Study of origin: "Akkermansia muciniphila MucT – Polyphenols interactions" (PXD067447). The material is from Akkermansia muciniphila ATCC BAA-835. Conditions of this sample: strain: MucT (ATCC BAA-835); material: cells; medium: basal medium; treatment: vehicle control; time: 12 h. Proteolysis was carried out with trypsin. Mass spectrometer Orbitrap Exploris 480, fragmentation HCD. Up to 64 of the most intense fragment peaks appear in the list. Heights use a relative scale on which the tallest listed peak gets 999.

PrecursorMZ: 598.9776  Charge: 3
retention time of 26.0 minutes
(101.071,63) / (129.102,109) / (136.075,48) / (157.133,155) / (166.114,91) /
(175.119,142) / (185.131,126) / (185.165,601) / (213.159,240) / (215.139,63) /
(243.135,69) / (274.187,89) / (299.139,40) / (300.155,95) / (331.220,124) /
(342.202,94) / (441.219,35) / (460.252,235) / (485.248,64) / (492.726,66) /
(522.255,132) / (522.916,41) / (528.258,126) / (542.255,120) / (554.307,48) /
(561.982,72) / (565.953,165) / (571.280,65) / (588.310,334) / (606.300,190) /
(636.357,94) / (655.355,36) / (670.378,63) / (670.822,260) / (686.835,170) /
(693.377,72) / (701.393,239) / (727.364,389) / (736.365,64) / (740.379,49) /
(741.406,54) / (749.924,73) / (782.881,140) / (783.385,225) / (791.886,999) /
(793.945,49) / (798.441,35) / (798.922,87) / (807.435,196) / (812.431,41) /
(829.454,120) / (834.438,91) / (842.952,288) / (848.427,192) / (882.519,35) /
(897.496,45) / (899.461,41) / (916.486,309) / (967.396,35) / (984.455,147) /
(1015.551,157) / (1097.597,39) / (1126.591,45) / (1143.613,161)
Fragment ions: 175.119 y1+, 331.220 y2+, 166.114 y2++, 441.219 y7++, 542.255 y9++, 606.300 y10++, 670.822 y11++, 727.364 y12++, 485.248 y12+++, 791.886 y13++, 528.258 y13+++, 848.427 y14++, 565.953 y14+++, 213.159 b2+, 342.202 b3+, 243.135 y4-H2O++, 967.396 y8-NH3+, 782.881 y13-H2O++, 185.165 a2+, 101.071 imm. Q, 136.075 imm. Y, 783.385 y13-H2O++ M+1
Call: VIELEKVCQSYGDRR (confidence 99%)
Modifications: none; Elemental formula: C76H127N23O25S; Calculated monoisotopic mass: 1793.9094 Da; Precursor error: +0.9 ppm; Matched intensity: 50%; Backbone bonds with an ion: 9 of 14; Protein's organism: Akkermansia muciniphila; Order taken from the database: V7-C8, Q9-D13